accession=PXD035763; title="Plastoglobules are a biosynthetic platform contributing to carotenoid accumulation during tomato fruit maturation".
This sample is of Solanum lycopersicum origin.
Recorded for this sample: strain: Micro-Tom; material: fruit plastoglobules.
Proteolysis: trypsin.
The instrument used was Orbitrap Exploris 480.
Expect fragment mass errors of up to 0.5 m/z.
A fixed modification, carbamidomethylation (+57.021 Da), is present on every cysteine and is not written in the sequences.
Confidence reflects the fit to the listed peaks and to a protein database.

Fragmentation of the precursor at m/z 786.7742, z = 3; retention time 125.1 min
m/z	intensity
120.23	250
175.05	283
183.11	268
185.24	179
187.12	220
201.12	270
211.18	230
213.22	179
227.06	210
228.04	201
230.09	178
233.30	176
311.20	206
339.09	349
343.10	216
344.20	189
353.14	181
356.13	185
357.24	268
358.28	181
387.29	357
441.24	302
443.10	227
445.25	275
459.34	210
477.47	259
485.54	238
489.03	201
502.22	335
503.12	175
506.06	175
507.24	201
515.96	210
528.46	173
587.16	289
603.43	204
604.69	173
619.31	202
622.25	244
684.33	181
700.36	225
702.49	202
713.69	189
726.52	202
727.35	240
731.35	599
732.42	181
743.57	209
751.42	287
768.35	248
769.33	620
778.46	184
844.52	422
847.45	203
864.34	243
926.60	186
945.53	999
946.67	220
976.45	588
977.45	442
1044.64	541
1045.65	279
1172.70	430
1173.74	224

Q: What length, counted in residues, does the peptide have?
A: 20 residues.

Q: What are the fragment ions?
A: imm. F = 120.23, y1 = 175.05, a2 = 183.11, b2 = 211.18, y3 = 387.29, y4 = 502.22, y10++ = 587.16, y5 = 603.43, b6 = 700.36, y6 = 731.35, y6 isotope = 732.42, y7 = 844.52, b7 = 847.45, y8 = 945.53, y8 isotope = 946.67, b8 = 976.45, b8 isotope = 977.45, y9 = 1044.64, y9 isotope = 1045.65, y10 = 1172.70, y10 isotope = 1173.74

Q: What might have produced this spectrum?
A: LPFITQFEPIQVTLQTDLVR
ID confidence: 0.98